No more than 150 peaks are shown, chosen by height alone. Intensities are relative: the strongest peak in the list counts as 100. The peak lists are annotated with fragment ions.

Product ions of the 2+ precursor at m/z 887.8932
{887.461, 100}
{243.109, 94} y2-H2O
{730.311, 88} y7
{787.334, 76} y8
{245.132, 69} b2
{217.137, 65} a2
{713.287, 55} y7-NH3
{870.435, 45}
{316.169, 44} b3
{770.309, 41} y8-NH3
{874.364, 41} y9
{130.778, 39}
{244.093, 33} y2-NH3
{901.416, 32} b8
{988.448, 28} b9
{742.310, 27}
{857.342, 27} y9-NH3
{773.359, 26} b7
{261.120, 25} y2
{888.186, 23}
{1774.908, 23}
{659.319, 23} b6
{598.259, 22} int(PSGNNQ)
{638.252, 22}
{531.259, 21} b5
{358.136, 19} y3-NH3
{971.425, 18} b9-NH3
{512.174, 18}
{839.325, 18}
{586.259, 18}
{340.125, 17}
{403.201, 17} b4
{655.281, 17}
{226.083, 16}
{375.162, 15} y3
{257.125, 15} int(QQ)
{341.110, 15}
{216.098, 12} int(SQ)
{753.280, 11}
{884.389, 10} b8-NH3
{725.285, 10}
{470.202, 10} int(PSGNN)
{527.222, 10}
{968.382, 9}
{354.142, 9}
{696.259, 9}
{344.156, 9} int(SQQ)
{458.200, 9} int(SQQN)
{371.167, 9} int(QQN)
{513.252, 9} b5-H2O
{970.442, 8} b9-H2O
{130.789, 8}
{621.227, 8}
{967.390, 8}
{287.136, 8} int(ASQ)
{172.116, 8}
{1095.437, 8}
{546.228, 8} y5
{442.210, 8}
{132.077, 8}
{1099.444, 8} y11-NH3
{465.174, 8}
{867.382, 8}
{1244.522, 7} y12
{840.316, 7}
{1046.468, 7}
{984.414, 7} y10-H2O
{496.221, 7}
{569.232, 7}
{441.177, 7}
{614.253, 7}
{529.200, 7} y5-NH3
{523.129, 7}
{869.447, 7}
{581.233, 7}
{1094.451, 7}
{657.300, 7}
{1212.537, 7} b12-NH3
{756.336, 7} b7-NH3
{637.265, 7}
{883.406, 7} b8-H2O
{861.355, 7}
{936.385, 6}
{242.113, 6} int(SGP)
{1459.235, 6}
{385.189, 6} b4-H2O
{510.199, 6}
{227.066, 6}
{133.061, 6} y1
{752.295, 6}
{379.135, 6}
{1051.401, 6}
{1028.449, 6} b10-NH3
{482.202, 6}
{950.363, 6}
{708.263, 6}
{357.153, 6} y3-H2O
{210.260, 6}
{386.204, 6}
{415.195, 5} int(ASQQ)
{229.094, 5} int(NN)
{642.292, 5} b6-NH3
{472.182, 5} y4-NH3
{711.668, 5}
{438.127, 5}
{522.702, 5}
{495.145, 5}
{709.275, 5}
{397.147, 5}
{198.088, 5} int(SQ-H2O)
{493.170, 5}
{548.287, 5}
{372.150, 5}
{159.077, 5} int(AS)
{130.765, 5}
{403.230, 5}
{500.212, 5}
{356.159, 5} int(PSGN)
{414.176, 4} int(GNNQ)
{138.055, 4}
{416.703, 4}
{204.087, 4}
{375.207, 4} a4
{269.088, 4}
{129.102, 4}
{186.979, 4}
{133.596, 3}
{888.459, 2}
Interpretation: MLASQQNQSGPSGNNQN (99%)
PTMs: none
Calculated monoisotopic mass: 1773.7700 Da
Cleavages seen: 13 of 16
From protein: TAR DNA-binding protein 43 (TARDBP, Q13148)
Residues: 339-355
Taxon: Homo sapiens
Order not fixed by the main ion series: M1-L2, P11-S12, G13-N14

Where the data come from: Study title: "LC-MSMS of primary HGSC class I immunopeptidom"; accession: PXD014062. This one is from Homo sapiens. Sample details: material: ovarian tumor tissue; clinical group: high-grade serous ovarian carcinoma; extract: MHC class I immunoprecipitated peptides (W6/32). The peptides went into the measurement without being digested by a protease. Instrument: Q Exactive HF.